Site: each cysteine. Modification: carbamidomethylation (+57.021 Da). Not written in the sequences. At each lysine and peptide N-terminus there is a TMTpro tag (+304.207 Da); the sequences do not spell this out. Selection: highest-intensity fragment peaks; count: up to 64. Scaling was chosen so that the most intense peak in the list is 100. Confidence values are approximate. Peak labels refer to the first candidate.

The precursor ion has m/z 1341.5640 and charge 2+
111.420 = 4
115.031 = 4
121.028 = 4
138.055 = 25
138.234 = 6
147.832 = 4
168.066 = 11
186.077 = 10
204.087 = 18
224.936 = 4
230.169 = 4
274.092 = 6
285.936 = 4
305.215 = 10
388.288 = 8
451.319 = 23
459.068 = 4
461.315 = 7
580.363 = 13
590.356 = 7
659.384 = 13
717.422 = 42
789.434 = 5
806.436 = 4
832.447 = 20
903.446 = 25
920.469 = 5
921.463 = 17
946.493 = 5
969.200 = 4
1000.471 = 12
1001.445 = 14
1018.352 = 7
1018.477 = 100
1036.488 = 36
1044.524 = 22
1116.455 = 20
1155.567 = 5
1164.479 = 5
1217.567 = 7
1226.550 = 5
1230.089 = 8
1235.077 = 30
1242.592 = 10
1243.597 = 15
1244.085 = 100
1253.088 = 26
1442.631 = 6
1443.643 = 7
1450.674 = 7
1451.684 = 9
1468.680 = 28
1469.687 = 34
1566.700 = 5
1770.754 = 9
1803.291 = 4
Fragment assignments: 305.215 [cleaved tag]; 451.319 [y1]; 461.315 [b1]; 580.363 [y2]; 590.356 [b2]; 659.384 [b3-H3PO4]; 717.422 [y3]; 832.447 [y4]; 903.446 [b5-H3PO4]; 1018.477 [b6-H3PO4]; 1044.524 [y6]; 1116.455 [b6]; 1155.567 [y7-H2O]; 1242.592 [y8-H3PO4]; 1243.597 [y8-H3PO4 13C]; 1468.680 [y10-H3PO4]; 1469.687 [y10-H3PO4 13C]
Putative peptide: RES[Phospho]EDDPES[Phospho]EPDDHEK
Match confidence: very strong
Mods: phosphorylation on S3 and phosphorylation on S9
Calculated mass: 2681.1028 Da
Error: +4.0 ppm
Share of listed intensity explained: 47%
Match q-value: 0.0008
Source protein: Intron Large complex component GCFC2 (GCFC2, P16383)
Protein positions: 172-187

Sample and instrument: Sample from Homo sapiens. Proteins were digested with trypsin. Instrument and fragmentation method: Orbitrap Exploris 480, HCD.